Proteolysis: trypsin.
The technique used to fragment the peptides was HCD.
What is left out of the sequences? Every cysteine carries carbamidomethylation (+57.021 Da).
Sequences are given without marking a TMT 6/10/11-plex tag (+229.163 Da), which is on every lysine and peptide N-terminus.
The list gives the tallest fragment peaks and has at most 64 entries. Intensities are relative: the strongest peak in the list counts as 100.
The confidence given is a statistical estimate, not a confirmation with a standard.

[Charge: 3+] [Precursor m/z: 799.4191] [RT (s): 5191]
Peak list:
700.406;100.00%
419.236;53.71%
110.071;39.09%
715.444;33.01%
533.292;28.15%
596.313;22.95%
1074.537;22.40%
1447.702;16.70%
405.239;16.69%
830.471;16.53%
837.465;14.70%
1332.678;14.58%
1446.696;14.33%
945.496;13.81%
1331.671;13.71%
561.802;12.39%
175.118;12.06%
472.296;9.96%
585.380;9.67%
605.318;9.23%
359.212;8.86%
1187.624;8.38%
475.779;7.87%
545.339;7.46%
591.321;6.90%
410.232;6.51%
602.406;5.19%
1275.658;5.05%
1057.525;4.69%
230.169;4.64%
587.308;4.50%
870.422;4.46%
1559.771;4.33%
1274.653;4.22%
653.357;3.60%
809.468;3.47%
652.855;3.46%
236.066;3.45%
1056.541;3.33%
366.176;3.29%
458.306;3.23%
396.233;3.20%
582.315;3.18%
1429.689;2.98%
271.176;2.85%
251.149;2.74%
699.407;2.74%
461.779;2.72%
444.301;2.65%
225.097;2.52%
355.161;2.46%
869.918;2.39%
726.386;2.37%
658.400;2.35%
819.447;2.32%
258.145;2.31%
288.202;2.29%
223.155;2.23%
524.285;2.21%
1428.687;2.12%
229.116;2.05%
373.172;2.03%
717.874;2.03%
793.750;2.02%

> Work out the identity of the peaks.
175.118 = y1, 288.202 = y2, 458.306 = y4, 545.339 = y5, 715.444 = y7, 830.471 = y8, 945.496 = y9, 1074.537 = y10, 1187.624 = y11, 1274.653 = y12, 1331.671 = y13, 1446.696 = y14, 359.212 = b1, 472.296 = b2, 585.380 = b3, 700.406 = b4, 837.465 = b5, 419.236 = b5^2, 475.779 = b6^2, 533.292 = b7^2, 561.802 = b8^2, 605.318 = b9^2, 726.386 = b11^2, 869.918 = b14^2, 271.176 = y2-NH3, 1428.687 = y14-H2O, 1429.689 = y14-NH3, 819.447 = b5-H2O, 410.232 = b5-H2O^2, 524.285 = b7-H2O^2, 596.313 = b9-H2O^2, 652.855 = b10-H2O^2, 444.301 = a2, 809.468 = a5, 793.750 = precursor-NH3^3, 223.155 = int. HL-CO, 229.116 = int. LD, 251.149 = int. HL, 258.145 = int. GSI, 366.176 = int. LDH, 373.172 = int. LDGS, 110.071 = imm H, 230.169 = intact tag, 653.357 = b10-H2O^2 13C, 870.422 = b14^2 13C, 1275.658 = y12 13C, 1332.678 = y13 13C, 1447.702 = y14 13C

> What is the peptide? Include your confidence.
{"EILDHLDGSIEDDGLSGLLR": "99%"}

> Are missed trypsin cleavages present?
It has none.